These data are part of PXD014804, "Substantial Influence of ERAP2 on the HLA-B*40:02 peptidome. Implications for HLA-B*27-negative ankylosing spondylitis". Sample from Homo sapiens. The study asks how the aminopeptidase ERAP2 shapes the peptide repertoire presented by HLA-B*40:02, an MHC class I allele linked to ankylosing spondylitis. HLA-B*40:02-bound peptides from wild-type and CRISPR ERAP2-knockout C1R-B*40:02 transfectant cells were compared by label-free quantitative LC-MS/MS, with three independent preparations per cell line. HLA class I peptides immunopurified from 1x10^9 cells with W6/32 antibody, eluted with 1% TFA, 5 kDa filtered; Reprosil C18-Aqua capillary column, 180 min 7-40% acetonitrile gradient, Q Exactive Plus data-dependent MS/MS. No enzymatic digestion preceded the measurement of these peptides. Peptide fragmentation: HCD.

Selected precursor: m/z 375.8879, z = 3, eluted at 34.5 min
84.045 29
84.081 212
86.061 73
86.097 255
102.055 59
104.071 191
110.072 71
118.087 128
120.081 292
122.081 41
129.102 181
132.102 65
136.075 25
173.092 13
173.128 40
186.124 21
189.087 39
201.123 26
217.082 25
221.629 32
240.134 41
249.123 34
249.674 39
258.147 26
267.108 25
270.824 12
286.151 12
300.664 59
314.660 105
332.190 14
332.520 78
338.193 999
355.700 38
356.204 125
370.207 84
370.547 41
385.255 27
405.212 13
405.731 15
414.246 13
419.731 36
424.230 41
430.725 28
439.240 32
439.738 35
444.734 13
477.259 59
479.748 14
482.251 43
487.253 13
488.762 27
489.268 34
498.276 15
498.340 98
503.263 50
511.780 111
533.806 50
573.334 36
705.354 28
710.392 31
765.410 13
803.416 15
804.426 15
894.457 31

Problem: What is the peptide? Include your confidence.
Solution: RERGEPIRL (99%)

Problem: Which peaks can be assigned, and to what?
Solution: 132.102 y1 +L | 498.340 y4 +PIR | 249.674 y4(2+) | 286.151 b2 +RE | 221.629 b3(2+) +R | 314.660 b5(2+) +GE | 419.731 b7(2+) +PI | 482.251 b4-NH3 | 489.268 b8-NH3(2+) | 84.045 Imm-E-H2O | 86.097 Imm-L/I | 102.055 Imm-E